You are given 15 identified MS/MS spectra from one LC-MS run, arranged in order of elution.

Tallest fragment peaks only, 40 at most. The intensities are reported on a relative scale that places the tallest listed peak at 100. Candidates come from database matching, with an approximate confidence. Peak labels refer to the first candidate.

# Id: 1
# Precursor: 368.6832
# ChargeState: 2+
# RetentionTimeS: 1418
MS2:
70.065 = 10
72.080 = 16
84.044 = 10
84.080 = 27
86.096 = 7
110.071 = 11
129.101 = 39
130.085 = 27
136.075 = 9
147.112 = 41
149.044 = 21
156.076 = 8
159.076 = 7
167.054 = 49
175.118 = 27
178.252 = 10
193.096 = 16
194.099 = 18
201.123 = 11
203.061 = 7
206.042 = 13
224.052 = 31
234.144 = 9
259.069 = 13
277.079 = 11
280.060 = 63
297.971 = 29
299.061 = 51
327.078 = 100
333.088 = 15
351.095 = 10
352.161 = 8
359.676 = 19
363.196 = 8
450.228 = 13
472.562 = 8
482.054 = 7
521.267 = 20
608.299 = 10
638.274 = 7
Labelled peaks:
175.118  y1
363.196  y3
450.228  y4
521.267  y5
608.299  y6
359.676  prec-18^2
84.044  imm Q-17
ID: QSASSTR
How sure: 90%
Other candidates: none
Molecular formula: C27H49N11O13
Monoisotopic mass: 735.3511 Da
Cleavages seen: 5 of 6
Measured neutral mass: 735.352 Da

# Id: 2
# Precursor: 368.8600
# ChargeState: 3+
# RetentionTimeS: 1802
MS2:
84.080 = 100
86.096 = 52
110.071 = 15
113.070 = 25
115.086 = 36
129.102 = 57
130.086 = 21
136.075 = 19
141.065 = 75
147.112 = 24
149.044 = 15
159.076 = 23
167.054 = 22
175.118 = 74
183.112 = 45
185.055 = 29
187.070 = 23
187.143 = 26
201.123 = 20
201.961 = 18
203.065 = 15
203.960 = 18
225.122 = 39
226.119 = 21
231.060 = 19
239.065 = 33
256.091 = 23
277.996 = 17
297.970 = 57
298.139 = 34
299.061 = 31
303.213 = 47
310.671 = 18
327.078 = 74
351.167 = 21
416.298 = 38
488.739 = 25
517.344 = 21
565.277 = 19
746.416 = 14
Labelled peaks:
175.118  y1
303.213  y2
416.298  y3
517.344  y4
746.416  y6
488.739  y8^2
226.119  b2-18
84.080  imm K-17
86.096  imm L/I
ID: KDDDNTLKR
How sure: 99%
Other candidates: none
Molecular formula: C44H77N15O18
Monoisotopic mass: 1103.5571 Da
Cleavages seen: 6 of 8
Measured neutral mass: 1103.558 Da

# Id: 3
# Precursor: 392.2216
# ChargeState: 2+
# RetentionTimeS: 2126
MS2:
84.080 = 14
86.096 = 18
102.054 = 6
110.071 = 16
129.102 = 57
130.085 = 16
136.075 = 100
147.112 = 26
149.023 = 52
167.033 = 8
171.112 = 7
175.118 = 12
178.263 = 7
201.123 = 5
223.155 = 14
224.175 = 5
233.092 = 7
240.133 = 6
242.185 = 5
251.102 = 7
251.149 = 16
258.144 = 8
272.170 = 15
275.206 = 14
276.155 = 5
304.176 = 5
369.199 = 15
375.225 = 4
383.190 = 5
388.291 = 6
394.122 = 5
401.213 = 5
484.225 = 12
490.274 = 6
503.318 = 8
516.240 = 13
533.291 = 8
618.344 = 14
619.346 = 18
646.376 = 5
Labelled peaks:
147.112  y1
276.155  y2
375.225  y3
533.291  y5
646.376  y6
251.149  b2
129.102  y1-18
130.085  y1-17
258.144  y2-18
304.176  b3-18
490.274  b5-18
223.155  a2
84.080  imm K-17
86.096  imm L/I
102.054  imm E
110.071  imm H
ID: HLASVEK
How sure: 99%
Other candidates: none
Molecular formula: C34H58N10O11
Monoisotopic mass: 782.4287 Da
Cleavages seen: 5 of 6
Measured neutral mass: 782.429 Da

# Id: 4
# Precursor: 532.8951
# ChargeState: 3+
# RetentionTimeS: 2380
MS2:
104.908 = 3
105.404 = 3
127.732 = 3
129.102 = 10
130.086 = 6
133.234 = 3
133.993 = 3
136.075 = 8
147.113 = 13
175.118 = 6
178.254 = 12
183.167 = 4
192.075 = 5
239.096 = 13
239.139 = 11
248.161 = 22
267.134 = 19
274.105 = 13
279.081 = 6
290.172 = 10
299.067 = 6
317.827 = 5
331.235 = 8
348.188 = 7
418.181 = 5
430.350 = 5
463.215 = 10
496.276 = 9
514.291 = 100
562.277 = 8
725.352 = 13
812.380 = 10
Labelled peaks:
147.113  y1
348.188  y3
463.215  y4
562.277  y5
725.352  y6
812.380  y7
129.102  y1-18
130.086  y1-17
136.075  imm Y
ID: AHSC[+71.0371]NNSSYVDSNK
How sure: 90%
Other candidates: none
Measured neutral mass: 1595.663 Da

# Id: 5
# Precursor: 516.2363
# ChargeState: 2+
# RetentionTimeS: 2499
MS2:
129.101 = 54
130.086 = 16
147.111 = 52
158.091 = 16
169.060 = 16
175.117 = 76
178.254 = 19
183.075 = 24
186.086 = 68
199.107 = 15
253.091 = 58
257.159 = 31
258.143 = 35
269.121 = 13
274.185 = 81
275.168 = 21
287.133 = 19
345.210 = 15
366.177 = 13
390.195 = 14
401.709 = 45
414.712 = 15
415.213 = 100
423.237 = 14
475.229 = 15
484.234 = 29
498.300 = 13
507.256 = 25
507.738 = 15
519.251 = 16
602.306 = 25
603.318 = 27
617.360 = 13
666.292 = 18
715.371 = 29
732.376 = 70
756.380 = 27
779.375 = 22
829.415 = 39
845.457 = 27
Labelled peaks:
147.111  y1
345.210  y3
519.251  y4
666.292  y5
779.375  y6
390.195  y6^2
253.091  b2
366.177  b3
129.101  y1-18
130.086  y1-17
715.371  y6-64
484.234  prec-64^2
ID: DHIM[+15.9949]C[+71.0371]PTK
How sure: 90%
Other candidates: none
Measured neutral mass: 1030.458 Da

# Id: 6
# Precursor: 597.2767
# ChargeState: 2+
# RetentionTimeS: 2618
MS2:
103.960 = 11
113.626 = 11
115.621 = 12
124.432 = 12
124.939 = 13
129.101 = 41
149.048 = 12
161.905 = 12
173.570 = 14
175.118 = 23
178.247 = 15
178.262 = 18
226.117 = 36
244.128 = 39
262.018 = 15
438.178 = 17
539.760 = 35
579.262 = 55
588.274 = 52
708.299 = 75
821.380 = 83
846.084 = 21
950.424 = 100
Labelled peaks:
175.118  y1
579.262  y4
708.299  y5
821.380  y6
950.424  y7
539.760  y8^2
244.128  b2
226.117  b2-18
588.274  prec-18^2
ID: DKELETC[+71.0371]ER
How sure: 90%
Other candidates: none
Measured neutral mass: 1192.539 Da

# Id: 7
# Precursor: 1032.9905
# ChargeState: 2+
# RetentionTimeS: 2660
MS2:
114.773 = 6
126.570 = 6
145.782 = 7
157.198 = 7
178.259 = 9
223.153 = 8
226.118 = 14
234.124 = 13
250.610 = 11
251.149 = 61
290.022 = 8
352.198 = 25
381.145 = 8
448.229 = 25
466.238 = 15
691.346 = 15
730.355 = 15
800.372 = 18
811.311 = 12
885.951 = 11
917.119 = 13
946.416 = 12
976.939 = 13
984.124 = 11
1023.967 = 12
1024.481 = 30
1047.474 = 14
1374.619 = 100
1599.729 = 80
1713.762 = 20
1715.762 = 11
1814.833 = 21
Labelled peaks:
730.355  y6
946.416  y8
1047.474  y9
1374.619  y12
1599.729  y14
800.372  y14^2
1713.762  y15
1814.833  y16
251.149  b2
352.198  b3
466.238  b4
691.346  b6
448.229  b4-18
223.153  a2
1023.967  prec-18^2
1024.481  prec-17^2
226.118  int PQ
ID: LHTNPQPTETSEAQNQNR
How sure: 90%
Other candidates: none
Molecular formula: C83H133N29O33
Monoisotopic mass: 2063.9621 Da
Cleavages seen: 7 of 17
Measured neutral mass: 2063.966 Da

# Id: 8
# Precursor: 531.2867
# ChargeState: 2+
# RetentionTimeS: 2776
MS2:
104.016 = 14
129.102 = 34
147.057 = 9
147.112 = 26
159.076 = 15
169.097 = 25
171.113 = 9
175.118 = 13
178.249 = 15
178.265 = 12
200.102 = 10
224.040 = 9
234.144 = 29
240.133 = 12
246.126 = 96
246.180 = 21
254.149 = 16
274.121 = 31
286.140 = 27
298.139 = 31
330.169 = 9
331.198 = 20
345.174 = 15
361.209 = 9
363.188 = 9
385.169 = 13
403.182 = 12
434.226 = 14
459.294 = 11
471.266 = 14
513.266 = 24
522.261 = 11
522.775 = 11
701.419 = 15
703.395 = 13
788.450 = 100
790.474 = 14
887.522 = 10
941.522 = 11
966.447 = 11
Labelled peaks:
147.112  y1
234.144  y2
331.198  y3
459.294  y4
701.419  y6
788.450  y7
887.522  y8
274.121  b2
129.102  y1-18
147.057  a1
246.126  a2
522.775  prec-17^2
ID: C[+71.0371]VSIEKPSK
How sure: 90%
Other candidates: none
Measured neutral mass: 1060.559 Da

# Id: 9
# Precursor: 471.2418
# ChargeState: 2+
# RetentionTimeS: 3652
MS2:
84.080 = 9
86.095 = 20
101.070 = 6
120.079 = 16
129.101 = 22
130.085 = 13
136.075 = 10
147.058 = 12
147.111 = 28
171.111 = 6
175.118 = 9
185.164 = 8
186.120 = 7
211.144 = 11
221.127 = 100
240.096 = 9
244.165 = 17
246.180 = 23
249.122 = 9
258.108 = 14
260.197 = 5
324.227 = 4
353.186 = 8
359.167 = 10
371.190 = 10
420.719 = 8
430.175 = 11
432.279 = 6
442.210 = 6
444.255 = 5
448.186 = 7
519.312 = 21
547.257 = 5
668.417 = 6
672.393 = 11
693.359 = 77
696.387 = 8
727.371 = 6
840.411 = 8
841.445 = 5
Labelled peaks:
147.111  y1
246.180  y2
432.279  y4
519.312  y5
693.359  y6
420.719  y7^2
249.122  b2
129.101  y1-18
130.085  y1-17
221.127  a2
448.186  int C[+71.0371]SSV
84.080  imm K-17
120.079  imm F
ID: TFC[+71.0371]SSVVK
How sure: 90%
Other candidates: none
Measured neutral mass: 940.469 Da

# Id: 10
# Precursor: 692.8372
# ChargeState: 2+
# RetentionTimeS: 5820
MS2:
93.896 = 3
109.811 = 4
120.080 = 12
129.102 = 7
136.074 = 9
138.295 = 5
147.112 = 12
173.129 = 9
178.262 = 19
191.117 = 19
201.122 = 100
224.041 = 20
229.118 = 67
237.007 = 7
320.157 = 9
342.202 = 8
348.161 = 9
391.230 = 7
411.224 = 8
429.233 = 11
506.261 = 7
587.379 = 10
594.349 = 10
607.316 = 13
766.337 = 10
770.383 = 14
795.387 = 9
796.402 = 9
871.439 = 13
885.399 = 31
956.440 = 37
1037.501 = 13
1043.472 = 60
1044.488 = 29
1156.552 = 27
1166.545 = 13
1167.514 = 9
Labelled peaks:
147.112  y1
391.230  y3
506.261  y4
607.316  y5
770.383  y6
885.399  y7
956.440  y8
1043.472  y9
1156.552  y10
229.118  b2
342.202  b3
429.233  b4
129.102  y1-18
411.224  b4-18
201.122  a2
136.074  imm Y
ID: DILSADYTDIMK
How sure: 99%
Other candidates: none
Molecular formula: C60H97N13O22S
Monoisotopic mass: 1383.6592 Da
Cleavages seen: 9 of 11
Measured neutral mass: 1383.660 Da

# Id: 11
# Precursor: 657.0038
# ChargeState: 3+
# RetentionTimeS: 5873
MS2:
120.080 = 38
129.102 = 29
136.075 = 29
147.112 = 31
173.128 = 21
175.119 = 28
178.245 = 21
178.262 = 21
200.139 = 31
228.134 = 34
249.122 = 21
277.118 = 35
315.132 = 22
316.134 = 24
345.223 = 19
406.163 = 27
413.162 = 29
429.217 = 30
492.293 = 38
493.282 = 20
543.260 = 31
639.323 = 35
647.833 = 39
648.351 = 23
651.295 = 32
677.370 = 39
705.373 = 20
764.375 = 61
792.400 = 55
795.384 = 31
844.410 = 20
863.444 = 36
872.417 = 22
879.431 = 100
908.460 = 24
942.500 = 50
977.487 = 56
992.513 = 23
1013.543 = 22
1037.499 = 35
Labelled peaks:
175.119  y1
345.223  y3
492.293  y4
677.370  y6
792.400  y7
879.431  y8
992.513  y9
651.295  b5
764.375  b6
863.444  b7
977.487  b8
200.139  int NL-28
228.134  int NL
120.080  imm F
ID: C[+71.0371]PHLEIVNLSDNAFGLR
How sure: 90%
Other candidates: none
Measured neutral mass: 1967.990 Da

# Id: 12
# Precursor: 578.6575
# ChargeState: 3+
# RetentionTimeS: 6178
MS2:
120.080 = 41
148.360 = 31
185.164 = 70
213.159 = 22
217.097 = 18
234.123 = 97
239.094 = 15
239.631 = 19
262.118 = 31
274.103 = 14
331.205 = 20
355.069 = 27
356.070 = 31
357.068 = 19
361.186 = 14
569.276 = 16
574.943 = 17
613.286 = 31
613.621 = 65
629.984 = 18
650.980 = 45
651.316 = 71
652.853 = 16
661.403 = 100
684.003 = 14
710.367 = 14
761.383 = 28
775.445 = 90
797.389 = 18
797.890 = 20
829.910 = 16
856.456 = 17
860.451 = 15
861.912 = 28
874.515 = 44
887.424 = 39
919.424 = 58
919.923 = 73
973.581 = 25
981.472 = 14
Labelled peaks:
661.403  y5
331.205  y5^2
775.445  y6
874.515  y7
973.581  y8
213.159  b2
761.383  b7
860.451  b8
185.164  a2
274.103  int SGE
120.080  imm F
ID: VLSGEFQVVNPYLLR
How sure: 90%
Other candidates: none
Molecular formula: C81H128N20O22
Monoisotopic mass: 1732.9512 Da
Cleavages seen: 5 of 14
Measured neutral mass: 1732.951 Da

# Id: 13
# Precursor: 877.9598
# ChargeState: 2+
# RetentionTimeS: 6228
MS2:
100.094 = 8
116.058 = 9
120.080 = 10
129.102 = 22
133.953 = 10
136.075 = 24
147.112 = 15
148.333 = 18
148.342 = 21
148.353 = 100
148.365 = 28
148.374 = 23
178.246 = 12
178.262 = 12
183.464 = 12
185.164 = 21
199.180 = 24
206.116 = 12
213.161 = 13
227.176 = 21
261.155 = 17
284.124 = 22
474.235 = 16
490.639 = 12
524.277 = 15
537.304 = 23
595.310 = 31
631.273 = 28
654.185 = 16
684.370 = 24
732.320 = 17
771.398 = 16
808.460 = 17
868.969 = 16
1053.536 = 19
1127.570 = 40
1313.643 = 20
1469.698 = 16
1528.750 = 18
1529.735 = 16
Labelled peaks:
147.112  y1
261.155  y2
537.304  y4
684.370  y5
1127.570  y9
1313.643  y10
1528.750  y12
227.176  b2
129.102  y1-18
1053.536  b9-18
199.180  a2
120.080  imm F
136.075  imm Y
ID: ILSQWSDQIFYLNK
How sure: 99%
Other candidates: none
Molecular formula: C83H123N19O23
Monoisotopic mass: 1753.9039 Da
Cleavages seen: 7 of 13
Measured neutral mass: 1753.905 Da

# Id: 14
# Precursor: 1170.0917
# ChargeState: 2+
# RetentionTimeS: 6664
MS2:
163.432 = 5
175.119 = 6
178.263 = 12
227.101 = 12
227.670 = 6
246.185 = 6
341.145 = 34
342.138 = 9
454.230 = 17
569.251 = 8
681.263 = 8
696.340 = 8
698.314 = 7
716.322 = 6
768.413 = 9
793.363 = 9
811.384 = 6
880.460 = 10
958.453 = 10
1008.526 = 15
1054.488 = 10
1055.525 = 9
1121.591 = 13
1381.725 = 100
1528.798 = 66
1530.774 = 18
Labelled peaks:
175.119  y1
696.340  y5
880.460  y7
1008.526  y8
1381.725  y11
1528.798  y12
811.384  b7
958.453  b8
681.263  b6-17
793.363  b7-18
227.101  int PE
341.145  int PEN
454.230  int PENI
ID: ELDPENIFPYIQLAC[+71.0371]LAYR
How sure: 90%
Other candidates: none
Measured neutral mass: 2338.169 Da

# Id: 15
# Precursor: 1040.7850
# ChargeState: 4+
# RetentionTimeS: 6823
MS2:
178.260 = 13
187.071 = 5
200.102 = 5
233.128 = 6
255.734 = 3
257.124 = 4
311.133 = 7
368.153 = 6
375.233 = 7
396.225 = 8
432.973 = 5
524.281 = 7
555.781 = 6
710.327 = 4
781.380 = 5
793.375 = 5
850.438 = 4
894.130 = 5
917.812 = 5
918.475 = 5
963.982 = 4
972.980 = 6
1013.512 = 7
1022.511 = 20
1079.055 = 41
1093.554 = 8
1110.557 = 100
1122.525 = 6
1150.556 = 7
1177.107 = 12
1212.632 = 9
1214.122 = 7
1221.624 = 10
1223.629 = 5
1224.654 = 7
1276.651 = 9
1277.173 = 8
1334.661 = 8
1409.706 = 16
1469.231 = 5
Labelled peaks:
375.233  y3
850.438  y7
1013.512  y8
1110.557  y9
555.781  y9^2
1223.629  y10
1409.706  y12
793.375  b7
1122.525  b10
1334.661  b12
972.980  b18^2
1022.511  b19^2
1079.055  b20^2
1177.107  b22^2
1212.632  b23^2
1276.651  b24^2
894.130  b25^3
917.812  b26^3
1469.231  b28^2
963.982  b18-18^2
187.071  int GE
200.102  int AQ
257.124  int QQ
396.225  int PVAQ
524.281  int PVAQQ
ID: KYGSEDILSELVSEAVSHVLPVAQQAGEIPYFNVDSIR
How sure: 90%
Other candidates: none
Molecular formula: C186H291N47O61
Monoisotopic mass: 4159.1114 Da
Cleavages seen: 16 of 37
Measured neutral mass: 4159.111 Da

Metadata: Sample details: organism: Saccharomyces cerevisiae. Digestion was done with trypsin. Fragment ions were generated by HCD.